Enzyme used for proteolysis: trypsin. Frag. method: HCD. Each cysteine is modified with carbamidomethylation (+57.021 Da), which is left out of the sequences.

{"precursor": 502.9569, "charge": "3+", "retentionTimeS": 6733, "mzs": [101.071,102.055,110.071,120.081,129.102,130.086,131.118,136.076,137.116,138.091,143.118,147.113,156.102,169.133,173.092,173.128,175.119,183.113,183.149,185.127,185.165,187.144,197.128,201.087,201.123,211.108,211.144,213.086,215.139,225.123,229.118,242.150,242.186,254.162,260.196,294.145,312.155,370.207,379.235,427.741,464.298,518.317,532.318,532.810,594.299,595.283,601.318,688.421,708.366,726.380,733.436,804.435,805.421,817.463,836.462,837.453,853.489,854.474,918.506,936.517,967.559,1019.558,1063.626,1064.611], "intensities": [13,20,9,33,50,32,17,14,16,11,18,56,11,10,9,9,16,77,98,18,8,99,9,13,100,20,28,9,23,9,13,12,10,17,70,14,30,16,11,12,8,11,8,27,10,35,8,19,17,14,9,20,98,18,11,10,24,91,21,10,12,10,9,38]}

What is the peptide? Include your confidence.
1. EVTLPLPRPQ(+0.98)DLK (99%)

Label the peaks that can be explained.
147.113	y1+
260.196	y2+
601.318	y5+
854.474	y7+
427.741	y7++
967.559	y8+
1064.611	y9+
532.810	y9++
229.118	b2+
129.102	y1-H2O+
130.086	y1-NH3+
242.186	y2-H2O+
370.207	y6-H2O++
836.462	y7-H2O+
837.453	y7-NH3+
211.108	b2-H2O+
312.155	b3-H2O+
102.055	a1+
201.123	a2+
464.298	PLPR internal
595.283	PRPQ(+0.98)D internal
708.366	PRPQ(+0.98)DL internal

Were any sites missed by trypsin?
No site was missed.